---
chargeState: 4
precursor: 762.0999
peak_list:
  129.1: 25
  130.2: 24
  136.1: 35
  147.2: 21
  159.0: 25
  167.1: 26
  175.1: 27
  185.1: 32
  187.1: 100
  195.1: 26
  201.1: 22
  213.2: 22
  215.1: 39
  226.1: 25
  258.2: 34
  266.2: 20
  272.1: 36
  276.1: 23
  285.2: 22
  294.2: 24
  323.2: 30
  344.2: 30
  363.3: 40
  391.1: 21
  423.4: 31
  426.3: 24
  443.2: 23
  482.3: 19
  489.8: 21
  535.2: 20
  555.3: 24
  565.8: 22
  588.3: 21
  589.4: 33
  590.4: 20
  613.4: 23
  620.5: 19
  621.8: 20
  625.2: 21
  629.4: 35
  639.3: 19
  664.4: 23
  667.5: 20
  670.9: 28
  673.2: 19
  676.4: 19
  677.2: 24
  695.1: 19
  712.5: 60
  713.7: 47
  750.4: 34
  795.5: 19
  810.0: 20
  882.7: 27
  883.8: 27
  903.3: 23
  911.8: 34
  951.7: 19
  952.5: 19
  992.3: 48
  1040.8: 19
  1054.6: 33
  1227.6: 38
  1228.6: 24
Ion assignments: y1 147.2; y2 276.1; y3 391.1; y5 589.4; y6 676.4; y9^2 565.8; y10 1227.6; b2 215.1; b3 344.2; b4 443.2; y1-H2O 129.1; b8-H3PO4 795.5; b15-H3PO4^2 713.7; a2 187.1; imm Y 136.1; y10 iso1 1228.6
Assignment: TLEVVS(+79.97)PSQSVTGSAGHTPYYQSPTDEK
ID confidence: unlikely, 15%
Competing matches: TLEVVSPSQSVTGS(+79.97)AGHTPYYQSPTDEK (unlikely, 15%); TLEVVSPSQS(+79.97)VTGSAGHTPYYQSPTDEK (unlikely, 15%); TLEVVSPSQSVTGSAGHT(+79.97)PYYQSPTDEK (unlikely, 15%)
Too few site-determining ions to place the modification firmly.

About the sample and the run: Sample organism: Mus musculus. Spectrometer: Orbitrap Fusion Lumos. The fragment scans are low resolution (about ±0.5 m/z).